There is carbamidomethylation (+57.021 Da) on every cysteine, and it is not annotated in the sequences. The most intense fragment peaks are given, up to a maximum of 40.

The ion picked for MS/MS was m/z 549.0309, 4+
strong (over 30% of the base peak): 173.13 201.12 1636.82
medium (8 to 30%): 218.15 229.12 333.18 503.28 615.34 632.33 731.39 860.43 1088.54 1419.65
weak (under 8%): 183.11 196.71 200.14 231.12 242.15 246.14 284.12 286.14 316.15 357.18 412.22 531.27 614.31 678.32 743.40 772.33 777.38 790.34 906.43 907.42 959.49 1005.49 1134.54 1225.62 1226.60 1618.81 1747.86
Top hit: SLDLQPGEKHEVEVEGLDAK
How sure: 0.99
Other contenders: none
Molecular formula: C94H153N25O35
Theoretical neutral mass: 2192.0961 Da
Intensity explained: 82%
Bonds covered: 13 of 19
Cleavage: one end was not made by the enzyme
Peak identities:
218.15  y2
333.18  y3
503.28  y5
632.33  y6
731.39  y7
860.43  y8
959.49  y9
1088.54  y10
1225.62  y11
1636.82  y15
201.12  b2
316.15  b3
1747.86  b16
200.14  y2-H2O
614.31  y6-H2O
1618.81  y15-H2O
183.11  b2-H2O
173.13  a2
229.12  int LD
242.15  int LQ
284.12  int PGE
286.14  int VEG
357.18  int DLQ
412.22  int PGEK
678.32  int PGEKHE

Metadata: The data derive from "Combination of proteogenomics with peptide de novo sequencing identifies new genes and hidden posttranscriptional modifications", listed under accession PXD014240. Sample organism: Sordaria macrospora. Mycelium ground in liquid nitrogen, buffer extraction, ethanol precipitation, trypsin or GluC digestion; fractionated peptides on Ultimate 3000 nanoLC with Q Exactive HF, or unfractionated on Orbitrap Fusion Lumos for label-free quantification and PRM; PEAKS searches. Sample conditions: strain: R19027 (wild type); genotype: wild type; genome: PRJNA391581; material: mycelium; time: 7 days; medium: BMM liquid medium; method: trypsin digestion, pH 8. Proteins were cut into peptides with trypsin.